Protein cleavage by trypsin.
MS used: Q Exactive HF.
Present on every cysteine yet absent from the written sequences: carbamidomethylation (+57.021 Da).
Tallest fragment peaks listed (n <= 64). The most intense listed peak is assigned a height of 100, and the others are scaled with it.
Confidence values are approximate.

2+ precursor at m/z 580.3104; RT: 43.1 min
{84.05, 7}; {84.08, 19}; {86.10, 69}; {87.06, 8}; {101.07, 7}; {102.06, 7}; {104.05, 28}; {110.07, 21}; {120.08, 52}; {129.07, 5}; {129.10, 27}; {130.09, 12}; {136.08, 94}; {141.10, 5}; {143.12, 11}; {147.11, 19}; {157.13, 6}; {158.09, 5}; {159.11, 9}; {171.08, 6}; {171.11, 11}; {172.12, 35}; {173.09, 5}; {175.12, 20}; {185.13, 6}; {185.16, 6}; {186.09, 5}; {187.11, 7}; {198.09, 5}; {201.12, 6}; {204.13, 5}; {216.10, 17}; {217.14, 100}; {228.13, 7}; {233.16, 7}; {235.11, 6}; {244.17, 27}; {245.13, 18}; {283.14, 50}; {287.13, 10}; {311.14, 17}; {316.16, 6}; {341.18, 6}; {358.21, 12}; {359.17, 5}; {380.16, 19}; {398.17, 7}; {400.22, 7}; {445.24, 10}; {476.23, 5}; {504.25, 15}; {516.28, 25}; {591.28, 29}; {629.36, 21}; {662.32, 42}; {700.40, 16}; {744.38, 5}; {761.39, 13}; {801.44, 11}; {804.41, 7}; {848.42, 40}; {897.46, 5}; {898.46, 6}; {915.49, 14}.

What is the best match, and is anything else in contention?
MINTAIASNPK
Confidence: 0.99

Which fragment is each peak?
ion	m/z
immonium K-NH3	84.08
immonium L/I	86.10
immonium N	87.06
immonium M	104.05
y1-H2O+	129.10
y1-NH3+	130.09
y1+	147.11
a2+	217.14
y2+	244.17
b2+	245.13
int NTA	287.13
y3-NH3+	341.18
y3+	358.21
b3+	359.17
int INTA	400.22
y4+	445.24
y5+	516.28
y6+	629.36
y7+	700.40
y8+	801.44
y9+	915.49

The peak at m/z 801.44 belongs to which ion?
Assignment for m/z 801.44: y8+, i.e. the last 8 residues (TAIASNPK), charge 1+.

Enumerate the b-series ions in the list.
b2 and b3.

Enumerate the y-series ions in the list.
y1, y2, y3, y4, y5, y6, y7, y8 and y9.